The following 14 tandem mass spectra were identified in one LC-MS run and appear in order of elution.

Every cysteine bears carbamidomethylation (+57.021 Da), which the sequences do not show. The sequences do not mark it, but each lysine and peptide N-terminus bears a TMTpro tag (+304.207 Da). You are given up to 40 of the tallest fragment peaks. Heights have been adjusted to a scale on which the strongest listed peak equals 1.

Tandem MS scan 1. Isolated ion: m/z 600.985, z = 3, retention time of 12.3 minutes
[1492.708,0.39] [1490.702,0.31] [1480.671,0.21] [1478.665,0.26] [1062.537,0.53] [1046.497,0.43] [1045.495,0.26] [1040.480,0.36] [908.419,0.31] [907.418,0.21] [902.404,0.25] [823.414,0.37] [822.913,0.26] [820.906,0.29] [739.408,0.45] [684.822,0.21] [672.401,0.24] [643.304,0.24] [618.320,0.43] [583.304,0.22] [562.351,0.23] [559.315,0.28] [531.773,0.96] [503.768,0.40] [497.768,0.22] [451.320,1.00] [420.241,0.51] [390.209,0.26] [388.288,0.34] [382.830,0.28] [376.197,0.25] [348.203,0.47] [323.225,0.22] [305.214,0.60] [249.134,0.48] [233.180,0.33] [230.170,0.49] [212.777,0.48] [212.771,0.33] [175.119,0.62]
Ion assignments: y1 +K = 451.320, y3 +CQ = 739.408, b1 +D = 420.241, b6 = 1062.537, b6++ = 531.773, y2-NH3 = 562.351, b2-NH3 = 559.315, b3-NH3 = 672.401, tag ion = 305.214
Possible identities:
#1 DRIEEDCQK	90%
Theoretical neutral mass: 1799.9333 Da | Intensity explained: 32% | Backbone bonds with an ion: 3 of 8 | Measured neutral mass: 1799.933 Da

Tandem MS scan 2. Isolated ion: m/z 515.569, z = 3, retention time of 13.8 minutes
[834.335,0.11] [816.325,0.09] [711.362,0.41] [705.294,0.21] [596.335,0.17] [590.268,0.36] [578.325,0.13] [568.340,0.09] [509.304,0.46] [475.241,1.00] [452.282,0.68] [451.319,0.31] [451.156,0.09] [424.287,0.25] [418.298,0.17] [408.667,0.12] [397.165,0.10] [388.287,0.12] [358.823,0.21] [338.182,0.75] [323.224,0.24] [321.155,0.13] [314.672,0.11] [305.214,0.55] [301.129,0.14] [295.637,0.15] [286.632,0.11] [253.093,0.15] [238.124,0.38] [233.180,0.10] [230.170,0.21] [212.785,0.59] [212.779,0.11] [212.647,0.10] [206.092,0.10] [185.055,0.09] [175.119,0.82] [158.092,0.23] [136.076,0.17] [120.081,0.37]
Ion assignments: y1 +R = 175.119, y2 +Y = 338.182, y3 +H = 475.241, y3++ = 238.124, y4 +D = 590.268, y4++ = 295.637, y5 +D = 705.294, y6 +E = 834.335, b1 +F = 452.282, b2 +G = 509.304, b3 +S = 596.335, b4 +D = 711.362, y1-NH3 = 158.092, y2-NH3 = 321.155, y4-H2O++ = 286.632, y6-H2O = 816.325, y6-H2O++ = 408.667, b3-H2O = 578.325, a1 = 424.287, a3 = 568.340, internal DH = 253.093, internal HY = 301.129, Imm-F = 120.081, Imm-Y = 136.076, tag ion = 305.214
Possible identities:
#1 FGSDEDDHYR	99%
Theoretical neutral mass: 1543.6864 Da | Intensity explained: 75% | Backbone bonds with an ion: 9 of 9 | Measured neutral mass: 1543.685 Da

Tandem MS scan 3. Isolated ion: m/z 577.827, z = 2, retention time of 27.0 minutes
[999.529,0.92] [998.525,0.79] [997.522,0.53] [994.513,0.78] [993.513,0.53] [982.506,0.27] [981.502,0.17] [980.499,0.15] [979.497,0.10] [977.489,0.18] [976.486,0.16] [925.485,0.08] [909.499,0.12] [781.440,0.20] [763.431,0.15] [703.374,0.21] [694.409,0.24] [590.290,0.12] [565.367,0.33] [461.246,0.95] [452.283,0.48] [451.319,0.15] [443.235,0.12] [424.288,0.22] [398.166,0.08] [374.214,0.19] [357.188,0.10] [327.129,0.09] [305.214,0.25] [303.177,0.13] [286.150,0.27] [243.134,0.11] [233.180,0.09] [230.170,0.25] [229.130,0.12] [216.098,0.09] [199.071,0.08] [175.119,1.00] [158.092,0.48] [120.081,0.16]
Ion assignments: y1 +R = 175.119, y3 +GA = 303.177, y4 +A = 374.214, y5 +S = 461.246, y6 +E = 590.290, y7 +I = 703.374, b1 +F = 452.283, b2 +I = 565.367, b3 +E = 694.409, b4 +S = 781.440, b6 +AG = 909.499, y1-NH3 = 158.092, y2-NH3 = 229.130, y3-NH3 = 286.150, y4-NH3 = 357.188, y5-H2O = 443.235, b4-H2O = 763.431, a1 = 424.288, internal SAG = 216.098, internal IE = 243.134, Imm-F = 120.081, tag ion = 305.214
Possible identities:
#1 FIESAGAR	99%
Theoretical neutral mass: 1153.6416 Da | Intensity explained: 53% | Backbone bonds with an ion: 7 of 7 | Measured neutral mass: 1153.639 Da

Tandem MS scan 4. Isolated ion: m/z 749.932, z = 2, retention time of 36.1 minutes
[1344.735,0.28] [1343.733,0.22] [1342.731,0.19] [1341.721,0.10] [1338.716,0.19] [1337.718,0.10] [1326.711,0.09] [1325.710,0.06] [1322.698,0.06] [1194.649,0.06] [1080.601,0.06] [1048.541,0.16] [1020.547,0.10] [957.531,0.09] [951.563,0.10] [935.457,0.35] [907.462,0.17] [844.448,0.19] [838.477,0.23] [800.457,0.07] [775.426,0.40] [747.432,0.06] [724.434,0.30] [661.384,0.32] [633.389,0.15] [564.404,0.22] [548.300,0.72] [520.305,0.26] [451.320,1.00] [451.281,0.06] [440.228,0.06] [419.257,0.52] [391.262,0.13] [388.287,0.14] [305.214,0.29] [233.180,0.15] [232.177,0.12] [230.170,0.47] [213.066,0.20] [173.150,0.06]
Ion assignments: y1 +K = 451.320, y2 +I = 564.404, y3 +C = 724.434, y4 +N = 838.477, y5 +L = 951.563, y6 +E = 1080.601, b1 +N = 419.257, b2 +E = 548.300, b3 +L = 661.384, b4 +N = 775.426, b5 +C = 935.457, b6 +I = 1048.541, a1 = 391.262, a2 = 520.305, a3 = 633.389, a4 = 747.432, a5 = 907.462, a6 = 1020.547, tag ion = 305.214
Possible identities:
#1 NELNCIK	99%
Theoretical neutral mass: 1497.8470 Da | Intensity explained: 65% | Backbone bonds with an ion: 6 of 6 | Measured neutral mass: 1497.849 Da

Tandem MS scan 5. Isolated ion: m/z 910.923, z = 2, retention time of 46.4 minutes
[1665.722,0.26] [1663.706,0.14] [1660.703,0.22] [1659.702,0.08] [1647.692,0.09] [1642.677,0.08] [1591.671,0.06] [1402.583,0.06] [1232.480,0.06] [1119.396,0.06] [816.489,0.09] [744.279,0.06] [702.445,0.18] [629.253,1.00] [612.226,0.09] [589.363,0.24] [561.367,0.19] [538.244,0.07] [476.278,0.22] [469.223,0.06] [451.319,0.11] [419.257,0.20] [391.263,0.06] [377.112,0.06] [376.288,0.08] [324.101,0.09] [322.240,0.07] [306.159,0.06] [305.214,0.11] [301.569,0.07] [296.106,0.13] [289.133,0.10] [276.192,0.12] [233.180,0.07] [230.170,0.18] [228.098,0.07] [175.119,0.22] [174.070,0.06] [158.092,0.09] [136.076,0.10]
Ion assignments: y1 +R = 175.119, y2 +M = 306.159, y3 +Y = 469.223, y4 +C = 629.253, y5 +D = 744.279, y8 +NCT = 1119.396, y9 +L = 1232.480, y11 +GL = 1402.583, b1 +N = 419.257, b2 +G = 476.278, b3 +L = 589.363, b4 +L = 702.445, b5 +N = 816.489, y1-NH3 = 158.092, y2-NH3 = 289.133, y4-NH3 = 612.226, a1 = 391.263, a3 = 561.367, internal CY-CO = 296.106, internal CY = 324.101, internal CTD = 377.112, Imm-Y = 136.076, tag ion = 305.214
Possible identities:
#1 NGLLNCTDCYMR	99%
Theoretical neutral mass: 1819.8340 Da | Intensity explained: 66% | Backbone bonds with an ion: 10 of 11 | Measured neutral mass: 1819.831 Da

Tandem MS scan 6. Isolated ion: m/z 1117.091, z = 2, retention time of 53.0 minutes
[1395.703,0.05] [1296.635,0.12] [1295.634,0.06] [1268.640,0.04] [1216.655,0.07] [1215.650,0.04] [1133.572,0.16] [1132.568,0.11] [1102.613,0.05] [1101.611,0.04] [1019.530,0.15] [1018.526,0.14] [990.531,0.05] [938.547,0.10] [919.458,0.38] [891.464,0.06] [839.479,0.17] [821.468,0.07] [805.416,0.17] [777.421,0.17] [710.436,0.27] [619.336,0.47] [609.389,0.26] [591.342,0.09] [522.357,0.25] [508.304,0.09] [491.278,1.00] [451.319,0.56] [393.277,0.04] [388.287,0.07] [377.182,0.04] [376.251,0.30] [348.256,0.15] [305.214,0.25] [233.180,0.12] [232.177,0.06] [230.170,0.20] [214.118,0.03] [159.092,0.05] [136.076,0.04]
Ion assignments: y1 +K = 451.319, y2 +A = 522.357, y3 +S = 609.389, y4 +T = 710.436, y5 +E = 839.479, y6 +V = 938.547, y7 +Y = 1101.611, y8 +N = 1215.650, b1 +A = 376.251, b2 +D = 491.278, b3 +Q = 619.336, b4 +W = 805.416, b5 +N = 919.458, b6 +V = 1018.526, b7 +N = 1132.568, b8 +Y = 1295.634, y5-H2O = 821.468, a1 = 348.256, a3 = 591.342, a4 = 777.421, a5 = 891.464, a6 = 990.531, internal NV = 214.118, internal VNY = 377.182, Imm-Y = 136.076, Imm-W = 159.092, tag ion = 305.214, b6 13C = 1019.530, y7 13C = 1102.613
Possible identities:
#1 ADQWNVNYVETSAK	99%
Theoretical neutral mass: 2232.1672 Da | Intensity explained: 84% | Backbone bonds with an ion: 13 of 13 | Measured neutral mass: 2232.167 Da

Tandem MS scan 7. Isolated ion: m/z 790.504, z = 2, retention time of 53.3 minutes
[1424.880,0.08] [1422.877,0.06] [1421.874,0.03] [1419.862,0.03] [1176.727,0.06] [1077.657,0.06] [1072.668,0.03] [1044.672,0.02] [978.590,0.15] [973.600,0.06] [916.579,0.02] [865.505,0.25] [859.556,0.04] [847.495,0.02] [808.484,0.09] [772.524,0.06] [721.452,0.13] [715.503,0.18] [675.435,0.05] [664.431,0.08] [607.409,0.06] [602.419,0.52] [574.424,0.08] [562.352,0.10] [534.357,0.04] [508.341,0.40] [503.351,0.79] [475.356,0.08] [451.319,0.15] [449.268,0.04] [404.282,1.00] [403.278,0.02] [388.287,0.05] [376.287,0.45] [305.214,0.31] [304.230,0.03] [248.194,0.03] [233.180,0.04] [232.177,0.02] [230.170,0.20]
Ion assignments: y1 +K = 451.319, y2 +G = 508.341, y3 +V = 607.409, y4 +G = 664.431, y5 +G = 721.452, y6 +S = 808.484, y7 +G = 865.505, y8 +L = 978.590, y9 +V = 1077.657, y10 +V = 1176.727, b1 +V = 404.282, b2 +V = 503.351, b3 +V = 602.419, b4 +L = 715.503, b5 +G = 772.524, b6 +S = 859.556, b7 +G = 916.579, b8 +G = 973.600, b9 +V = 1072.668, y7-H2O = 847.495, a1 = 376.287, a2 = 475.356, a3 = 574.424, a9 = 1044.672, tag ion = 305.214
Possible identities:
#1 VVVLGSGGVGK	99%
Theoretical neutral mass: 1578.9954 Da | Intensity explained: 86% | Backbone bonds with an ion: 10 of 10 | Measured neutral mass: 1578.993 Da

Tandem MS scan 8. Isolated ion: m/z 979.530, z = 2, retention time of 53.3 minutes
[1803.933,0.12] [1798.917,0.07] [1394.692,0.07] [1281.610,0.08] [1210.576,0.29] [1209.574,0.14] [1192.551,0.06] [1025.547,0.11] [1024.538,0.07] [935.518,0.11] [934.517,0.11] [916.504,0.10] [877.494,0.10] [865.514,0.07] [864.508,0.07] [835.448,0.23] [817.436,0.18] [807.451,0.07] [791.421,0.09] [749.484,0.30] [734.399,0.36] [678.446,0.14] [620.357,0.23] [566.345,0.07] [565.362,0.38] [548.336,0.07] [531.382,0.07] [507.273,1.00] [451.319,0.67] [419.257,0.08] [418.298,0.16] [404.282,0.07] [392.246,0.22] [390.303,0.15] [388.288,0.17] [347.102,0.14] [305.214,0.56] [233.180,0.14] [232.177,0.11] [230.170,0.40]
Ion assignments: y1 +K = 451.319, y2 +N = 565.362, y3 +L = 678.446, y4 +A = 749.484, y5 +D = 864.508, y6 +C = 1024.538, b1 +S = 392.246, b2 +D = 507.273, b3 +L = 620.357, b4 +N = 734.399, b5 +T = 835.448, b6 +V = 934.517, b8 +CD = 1209.574, y2-NH3 = 548.336, b5-H2O = 817.436, b6-H2O = 916.504, b8-NH3 = 1192.551, a5 = 807.451, internal CDA = 347.102, tag ion = 305.214, y5 13C = 865.514, b6 13C = 935.518
Possible identities:
#1 SDLNTVCDALNK	99%
Theoretical neutral mass: 1957.0436 Da | Intensity explained: 69% | Backbone bonds with an ion: 11 of 11 | Measured neutral mass: 1957.045 Da

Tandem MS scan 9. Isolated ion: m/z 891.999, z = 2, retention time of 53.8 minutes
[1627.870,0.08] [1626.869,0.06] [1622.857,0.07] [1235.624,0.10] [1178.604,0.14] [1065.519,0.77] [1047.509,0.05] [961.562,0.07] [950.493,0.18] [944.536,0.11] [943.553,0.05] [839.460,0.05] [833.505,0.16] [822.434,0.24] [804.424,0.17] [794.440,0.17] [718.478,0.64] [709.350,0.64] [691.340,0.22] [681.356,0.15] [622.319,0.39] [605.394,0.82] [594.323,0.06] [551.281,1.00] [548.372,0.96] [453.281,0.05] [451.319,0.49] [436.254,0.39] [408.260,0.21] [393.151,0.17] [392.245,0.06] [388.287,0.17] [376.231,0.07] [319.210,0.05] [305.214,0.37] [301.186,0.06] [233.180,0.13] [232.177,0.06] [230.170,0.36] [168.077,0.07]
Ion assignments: y1 +K = 451.319, y2 +P = 548.372, y3 +G = 605.394, y4 +L = 718.478, y5 +D = 833.505, y6 +Q = 961.562, b1 +M = 436.254, b2 +D = 551.281, b3 +A = 622.319, b4 +S = 709.350, b5 +I = 822.434, b6 +Q = 950.493, b7 +D = 1065.519, b8 +L = 1178.604, b9 +G = 1235.624, y6-H2O = 943.553, y6-NH3 = 944.536, b4-H2O = 691.340, b5-H2O = 804.424, b7-H2O = 1047.509, a1 = 408.260, a3 = 594.323, a4 = 681.356, a5 = 794.440, tag ion = 305.214
Possible identities:
#1 MDASIQDLGPK	99%
Theoretical neutral mass: 1781.9843 Da | Intensity explained: 85% | Backbone bonds with an ion: 10 of 10 | Measured neutral mass: 1781.983 Da

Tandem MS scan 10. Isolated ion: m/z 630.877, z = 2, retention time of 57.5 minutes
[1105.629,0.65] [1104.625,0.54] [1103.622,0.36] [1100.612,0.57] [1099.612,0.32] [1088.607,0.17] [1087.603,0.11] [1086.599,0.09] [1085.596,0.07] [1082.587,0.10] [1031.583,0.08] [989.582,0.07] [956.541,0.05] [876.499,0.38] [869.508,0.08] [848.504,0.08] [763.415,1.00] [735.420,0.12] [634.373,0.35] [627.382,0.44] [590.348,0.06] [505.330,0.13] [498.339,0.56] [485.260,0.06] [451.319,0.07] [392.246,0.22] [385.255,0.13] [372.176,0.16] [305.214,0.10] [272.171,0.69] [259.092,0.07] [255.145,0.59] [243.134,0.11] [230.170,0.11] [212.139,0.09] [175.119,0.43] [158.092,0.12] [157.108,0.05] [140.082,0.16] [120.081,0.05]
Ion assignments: y1 +R = 175.119, y2 +P = 272.171, y3 +I = 385.255, y4 +I = 498.339, y5 +E = 627.382, y7 +LE = 869.508, b1 +S = 392.246, b2 +L = 505.330, b3 +E = 634.373, b4 +E = 763.415, b5 +I = 876.499, b6 +I = 989.582, y1-H2O = 157.108, y1-NH3 = 158.092, y2-NH3 = 255.145, a4 = 735.420, a5 = 848.504, internal LE = 243.134, internal EE = 259.092, internal LEE = 372.176, internal LEEI = 485.260, tag ion = 305.214
Possible identities:
#1 SLEEIIPR	99%
Theoretical neutral mass: 1259.7410 Da | Intensity explained: 62% | Backbone bonds with an ion: 7 of 7 | Measured neutral mass: 1259.739 Da

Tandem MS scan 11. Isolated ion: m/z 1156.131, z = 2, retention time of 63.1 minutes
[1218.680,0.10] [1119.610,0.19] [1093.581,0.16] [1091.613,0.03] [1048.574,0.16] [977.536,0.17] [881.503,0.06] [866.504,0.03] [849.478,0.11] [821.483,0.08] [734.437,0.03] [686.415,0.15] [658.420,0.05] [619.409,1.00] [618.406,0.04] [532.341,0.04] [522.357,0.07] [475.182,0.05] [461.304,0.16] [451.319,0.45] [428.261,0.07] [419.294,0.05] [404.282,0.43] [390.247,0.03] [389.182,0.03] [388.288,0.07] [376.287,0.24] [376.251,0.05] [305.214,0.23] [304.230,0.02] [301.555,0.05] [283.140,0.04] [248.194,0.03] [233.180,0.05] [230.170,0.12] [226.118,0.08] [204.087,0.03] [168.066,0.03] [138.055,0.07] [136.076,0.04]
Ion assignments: y1 +K = 451.319, y2 +A = 522.357, y3 +P = 619.409, y4 +D = 734.437, y5 +F = 881.503, y7 +PD = 1093.581, b1 +V = 404.282, b2 +G = 461.304, b4 +PQ = 686.415, b5 +Y = 849.478, b6 +Q = 977.536, b7 +A = 1048.574, b8 +A = 1119.610, b9 +V = 1218.680, a1 = 376.287, a4 = 658.420, a5 = 821.483, a8 = 1091.613, internal PQ = 226.118, internal GPQ = 283.140, internal PQY = 389.182, internal PDFD = 475.182, Imm-Y = 136.076, tag ion = 305.214
Possible identities:
#1 VGPQYQAAVPDFDPAK	99%
Theoretical neutral mass: 2310.2505 Da | Intensity explained: 84% | Backbone bonds with an ion: 13 of 15 | Measured neutral mass: 2310.247 Da

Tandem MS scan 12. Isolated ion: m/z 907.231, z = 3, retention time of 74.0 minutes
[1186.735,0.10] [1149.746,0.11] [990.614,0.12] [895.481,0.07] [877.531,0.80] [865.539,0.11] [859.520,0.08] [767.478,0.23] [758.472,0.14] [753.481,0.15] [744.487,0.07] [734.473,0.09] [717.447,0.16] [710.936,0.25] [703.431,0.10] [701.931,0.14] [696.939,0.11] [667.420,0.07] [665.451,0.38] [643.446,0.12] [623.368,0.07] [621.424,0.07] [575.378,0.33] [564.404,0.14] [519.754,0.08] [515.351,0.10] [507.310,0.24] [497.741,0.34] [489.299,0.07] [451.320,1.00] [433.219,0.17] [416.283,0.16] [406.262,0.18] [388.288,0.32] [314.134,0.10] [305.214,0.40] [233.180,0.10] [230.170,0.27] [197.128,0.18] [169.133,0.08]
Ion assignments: y1 +K = 451.320, y2 +I = 564.404, y3 +T = 665.451, y5 +PD = 877.531, y6 +I = 990.614, y8 +PV = 1186.735, b1 +T = 406.262, b2 +T = 507.310, b4 +PL = 717.447, b5 +K = 1149.746, b5++ = 575.378, b7++ +PS = 667.420, b8++ +S = 710.936, b9++ +L = 767.478, b11++ +PV = 865.539, y5-H2O = 859.520, b2-H2O = 489.299, b8-H2O++ = 701.931, b9-H2O++ = 758.472, internal PV-CO = 169.133, internal PV = 197.128, internal PDT = 314.134, internal PLK = 643.446, tag ion = 305.214
Possible identities:
#1 TTPLKPSSLPVIPDTIK	99%
Theoretical neutral mass: 2718.6717 Da | Intensity explained: 71% | Backbone bonds with an ion: 12 of 16 | Measured neutral mass: 2718.671 Da

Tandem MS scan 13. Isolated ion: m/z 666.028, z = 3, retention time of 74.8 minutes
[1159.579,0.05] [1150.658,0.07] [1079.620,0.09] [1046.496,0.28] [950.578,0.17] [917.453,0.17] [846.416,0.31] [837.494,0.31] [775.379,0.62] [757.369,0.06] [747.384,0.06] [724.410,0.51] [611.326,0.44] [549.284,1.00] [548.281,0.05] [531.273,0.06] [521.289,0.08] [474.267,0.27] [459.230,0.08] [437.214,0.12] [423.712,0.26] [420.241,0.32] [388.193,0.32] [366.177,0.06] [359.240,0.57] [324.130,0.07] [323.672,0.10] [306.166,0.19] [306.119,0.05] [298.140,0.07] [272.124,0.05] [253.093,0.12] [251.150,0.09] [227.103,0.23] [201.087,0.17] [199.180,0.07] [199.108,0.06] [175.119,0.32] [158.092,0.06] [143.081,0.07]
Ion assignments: y1 +R = 175.119, y3 +AL = 359.240, y4 +D = 474.267, y5 +H = 611.326, y5++ = 306.166, y6 +L = 724.410, y7 +I = 837.494, y8 +L = 950.578, y9 +E = 1079.620, y10 +A = 1150.658, b1 +D = 420.241, b2 +E = 549.284, b4 +PE = 775.379, b5 +A = 846.416, b6 +A = 917.453, b7 +E = 1046.496, b8 +L = 1159.579, y1-NH3 = 158.092, b2-H2O = 531.273, b4-H2O = 757.369, a2 = 521.289, a4 = 747.384, internal AA = 143.081, internal EP-CO = 199.108, internal EA = 201.087, internal EP = 227.103, internal LH = 251.150, internal HD = 253.093, internal EAA = 272.124, internal PEA = 298.140, internal HDA = 324.130, internal LHD = 366.177, internal LHDA = 437.214
Possible identities:
#1 DEPEAAELILHDALR	99%
Theoretical neutral mass: 1995.0598 Da | Intensity explained: 88% | Backbone bonds with an ion: 12 of 14 | Measured neutral mass: 1995.062 Da

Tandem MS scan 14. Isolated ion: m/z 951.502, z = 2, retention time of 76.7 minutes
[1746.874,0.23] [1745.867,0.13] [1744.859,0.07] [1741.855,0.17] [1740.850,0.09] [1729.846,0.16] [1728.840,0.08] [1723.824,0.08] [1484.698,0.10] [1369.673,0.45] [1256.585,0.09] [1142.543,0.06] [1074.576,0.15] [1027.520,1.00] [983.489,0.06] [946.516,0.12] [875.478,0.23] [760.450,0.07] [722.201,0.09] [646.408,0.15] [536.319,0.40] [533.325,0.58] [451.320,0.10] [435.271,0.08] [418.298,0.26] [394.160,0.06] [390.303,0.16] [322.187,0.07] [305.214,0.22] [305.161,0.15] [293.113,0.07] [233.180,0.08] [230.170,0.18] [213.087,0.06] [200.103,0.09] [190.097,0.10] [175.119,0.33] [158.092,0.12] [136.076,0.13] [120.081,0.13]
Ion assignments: y1 +R = 175.119, y2 +F = 322.187, y3 +L = 435.271, y4 +T = 536.319, y8 = 1027.520, y9 +D = 1142.543, y10 +N = 1256.585, y11 +L = 1369.673, y12 +D = 1484.698, b1 +L = 418.298, b2 +D = 533.325, b3 +L = 646.408, b4 +N = 760.450, b5 +D = 875.478, b6 +A = 946.516, b7 +Q = 1074.576, y1-NH3 = 158.092, y2-NH3 = 305.161, a1 = 390.303, internal AQ = 200.103, internal YE = 293.113, internal YET = 394.160, Imm-F = 120.081, Imm-Y = 136.076, tag ion = 305.214
Possible identities:
#1 LDLNDAQYETLFR	99%
Theoretical neutral mass: 1900.9855 Da | Intensity explained: 76% | Backbone bonds with an ion: 11 of 12 | Measured neutral mass: 1900.989 Da

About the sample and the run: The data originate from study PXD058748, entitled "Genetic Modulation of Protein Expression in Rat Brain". The origin of the sample is Rattus norvegicus. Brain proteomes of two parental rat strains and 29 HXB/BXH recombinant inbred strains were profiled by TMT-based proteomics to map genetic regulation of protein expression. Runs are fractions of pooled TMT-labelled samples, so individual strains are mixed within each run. Peptides were produced with trypsin as the protease. Run on Orbitrap Fusion, fragmented with HCD.